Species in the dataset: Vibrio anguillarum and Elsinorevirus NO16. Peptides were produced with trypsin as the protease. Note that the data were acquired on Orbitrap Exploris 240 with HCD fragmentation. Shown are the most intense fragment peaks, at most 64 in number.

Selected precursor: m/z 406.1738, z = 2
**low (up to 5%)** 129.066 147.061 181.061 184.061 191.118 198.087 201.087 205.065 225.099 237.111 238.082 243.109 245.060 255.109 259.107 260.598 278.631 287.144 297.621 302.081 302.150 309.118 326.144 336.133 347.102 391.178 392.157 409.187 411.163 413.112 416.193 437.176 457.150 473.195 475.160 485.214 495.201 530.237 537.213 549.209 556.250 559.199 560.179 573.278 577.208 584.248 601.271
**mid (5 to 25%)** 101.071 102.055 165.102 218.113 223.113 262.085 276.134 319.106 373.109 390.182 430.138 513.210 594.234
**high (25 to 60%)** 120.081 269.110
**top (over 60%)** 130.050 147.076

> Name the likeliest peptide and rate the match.
FQNM(+15.99)GAQ 99%

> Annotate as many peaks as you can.
| m/z | ion |
|---|---|
| 147.076 | y1 |
| 218.113 | y2 |
| 276.134 | b2 |
| 537.213 | b4 |
| 594.234 | b5 |
| 129.066 | y1-H2O |
| 130.050 | y1-NH3 |
| 201.087 | y2-NH3 |
| 259.107 | b2-NH3 |
| 530.237 | b5-CH4SO |
| 577.208 | b5-NH3 |
| 601.271 | b6-CH4SO |
| 205.065 | int(M(+15.99)G) |
| 243.109 | int(QN) |
| 262.085 | int(NM(+15.99)) |
| 319.106 | int(NM(+15.99)G) |
| 101.071 | Q immonium |
| 120.081 | F immonium |

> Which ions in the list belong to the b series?
b2, b4 and b5.

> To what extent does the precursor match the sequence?
Error 0.0 ppm vs. calculated m/z 406.1738.

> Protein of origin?
Chaperonin GroEL (groL, A0ABD4KMS5, Vibrio anguillarum), residues 66 to 72.

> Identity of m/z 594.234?
The peak at m/z 594.234 comes from b5, that is, the first 5 residues (FQNMG), charge 1+.